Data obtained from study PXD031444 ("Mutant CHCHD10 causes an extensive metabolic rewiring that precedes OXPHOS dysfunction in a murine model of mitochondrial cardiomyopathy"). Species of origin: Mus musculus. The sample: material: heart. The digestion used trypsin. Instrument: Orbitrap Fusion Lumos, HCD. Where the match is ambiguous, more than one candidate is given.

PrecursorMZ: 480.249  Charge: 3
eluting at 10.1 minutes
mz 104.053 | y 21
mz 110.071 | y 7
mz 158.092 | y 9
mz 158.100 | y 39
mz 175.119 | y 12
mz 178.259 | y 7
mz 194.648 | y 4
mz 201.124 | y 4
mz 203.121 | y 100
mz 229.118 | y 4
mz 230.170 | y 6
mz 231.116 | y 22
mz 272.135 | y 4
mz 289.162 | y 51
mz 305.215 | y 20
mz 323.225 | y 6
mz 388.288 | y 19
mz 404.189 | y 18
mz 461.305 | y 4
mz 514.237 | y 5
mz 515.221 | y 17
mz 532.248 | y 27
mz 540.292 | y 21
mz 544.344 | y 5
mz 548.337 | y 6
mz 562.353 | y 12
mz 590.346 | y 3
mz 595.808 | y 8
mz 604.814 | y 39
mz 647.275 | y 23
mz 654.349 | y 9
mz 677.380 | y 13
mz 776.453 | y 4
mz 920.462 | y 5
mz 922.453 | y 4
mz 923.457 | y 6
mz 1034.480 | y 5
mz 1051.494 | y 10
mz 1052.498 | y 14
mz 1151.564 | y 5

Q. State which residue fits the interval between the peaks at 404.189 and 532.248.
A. They sit 128.059 apart, and that matches glutamine (Q) (residue mass 128.059).

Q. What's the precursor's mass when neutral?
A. 1437.725 Da, which is the difference m/z − 1.00728 multiplied by 3.

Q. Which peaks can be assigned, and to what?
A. 175.12 y1 +R | 289.16 y3 +GG | 404.19 y4 +D | 532.25 y5 +Q | 647.28 y6 +D | 540.29 y7(2+) +K(tmtpro) | 604.81 y8(2+) +E | 654.35 y9(2+) +V | 231.12 b2 +MV | 158.09 y1-NH3 | 272.14 y3-NH3 | 514.24 y5-H2O | 515.22 y5-NH3 | 595.81 y8-H2O(2+) | 203.12 a2 | 201.12 internal-VE-CO | 229.12 internal-VE | 544.34 internal-EK(tmtpro)-H2O | 548.34 internal-K(tmtpro)D | 562.35 internal-EK(tmtpro) | 677.38 internal-EK(tmtpro)D | 776.45 internal-VEK(tmtpro)D | 104.05 imm(M) | 305.22 intact tag

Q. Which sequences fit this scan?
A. MVEK(tmtpro)DQDGGR
Certainty: secure, 99%

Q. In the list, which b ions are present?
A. b2.

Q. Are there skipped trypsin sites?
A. Uncut after K4; total 1.

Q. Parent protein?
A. Small ribosomal subunit protein eS19 (Rps19, Q9CZX8), residues 112 to 121.

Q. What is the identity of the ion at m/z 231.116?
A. Peak at m/z 231.116, assigned b2: the first 2 residues (MV), charge 1+.